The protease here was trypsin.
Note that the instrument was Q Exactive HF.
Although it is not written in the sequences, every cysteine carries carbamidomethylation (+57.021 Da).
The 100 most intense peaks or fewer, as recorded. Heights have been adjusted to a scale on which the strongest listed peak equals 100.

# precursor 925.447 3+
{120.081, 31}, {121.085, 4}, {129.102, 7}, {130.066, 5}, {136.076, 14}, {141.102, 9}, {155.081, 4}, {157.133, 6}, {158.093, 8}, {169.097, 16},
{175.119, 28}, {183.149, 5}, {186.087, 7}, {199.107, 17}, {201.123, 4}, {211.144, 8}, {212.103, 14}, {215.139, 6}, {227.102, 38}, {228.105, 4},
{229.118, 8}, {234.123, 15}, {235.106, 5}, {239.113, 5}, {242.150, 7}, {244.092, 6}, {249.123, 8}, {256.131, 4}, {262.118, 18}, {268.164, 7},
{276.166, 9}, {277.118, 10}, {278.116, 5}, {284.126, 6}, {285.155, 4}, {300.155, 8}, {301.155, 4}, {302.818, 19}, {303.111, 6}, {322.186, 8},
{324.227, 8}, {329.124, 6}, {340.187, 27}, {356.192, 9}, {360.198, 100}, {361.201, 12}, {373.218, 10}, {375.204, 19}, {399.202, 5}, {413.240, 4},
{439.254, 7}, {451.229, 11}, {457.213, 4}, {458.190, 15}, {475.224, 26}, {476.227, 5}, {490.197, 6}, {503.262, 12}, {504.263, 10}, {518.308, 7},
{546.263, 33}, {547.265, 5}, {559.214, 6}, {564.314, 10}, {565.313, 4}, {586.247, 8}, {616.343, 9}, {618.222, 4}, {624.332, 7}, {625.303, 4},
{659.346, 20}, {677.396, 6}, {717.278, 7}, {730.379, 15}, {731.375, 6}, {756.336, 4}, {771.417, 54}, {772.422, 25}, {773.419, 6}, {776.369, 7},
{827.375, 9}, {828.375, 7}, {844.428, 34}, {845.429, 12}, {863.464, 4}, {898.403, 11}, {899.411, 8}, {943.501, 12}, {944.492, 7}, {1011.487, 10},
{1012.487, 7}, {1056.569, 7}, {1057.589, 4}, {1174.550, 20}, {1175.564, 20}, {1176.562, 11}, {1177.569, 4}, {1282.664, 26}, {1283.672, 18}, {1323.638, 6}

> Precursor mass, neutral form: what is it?
The neutral mass is 2773.319 Da, from (m/z − 1.00728) × 3.

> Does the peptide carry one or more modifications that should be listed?
Yes, record deamidation on N23.

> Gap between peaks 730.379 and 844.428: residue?
Taking the difference yields 114.049, in agreement with asparagine (N), residue mass 114.043.

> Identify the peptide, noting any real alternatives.
NFLQLCPASSDAGMPELVNAIAN(deam)GAGR (secure)

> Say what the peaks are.
360.198	y4
844.428	y9
546.263	y6
120.081	imm F
175.119	y1
340.187	internal PEL
475.224	y5
1282.664	y13
659.346	y7
375.204	b3
262.118	b2
1283.672	y13 M+1
234.123	a2
458.190	y5-NH3
730.379	y8
361.201	y4 M+1
503.262	b4
845.429	y9 M+1
943.501	y10
616.343	b5
158.093	y1-NH3
300.155	internal IAN(deam)
186.087	internal GAG
776.369	b6
624.332	internal PELVNA
439.254	internal PELV
1056.569	y11
329.124	internal CPA
244.092	internal DAG
547.265	y6 M+1
476.227	y5 M+1
121.085	imm F M+1
256.131	internal PAS
285.155	internal VNA

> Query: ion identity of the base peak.
m/z: 360.198 | Ion: y4 | Description: the last 4 residues (GAGR), charge 1+

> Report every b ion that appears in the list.
b2, b3, b4, b5 and b6.

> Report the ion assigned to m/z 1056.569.
The ion y11 gives the peak at m/z 1056.569; it corresponds to the last 11 residues (LVNAIANGAGR), charge 1+.

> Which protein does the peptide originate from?
Conjugal transfer protein (PMIP19, B1VJ58, Proteus mirabilis), residues 71 to 97.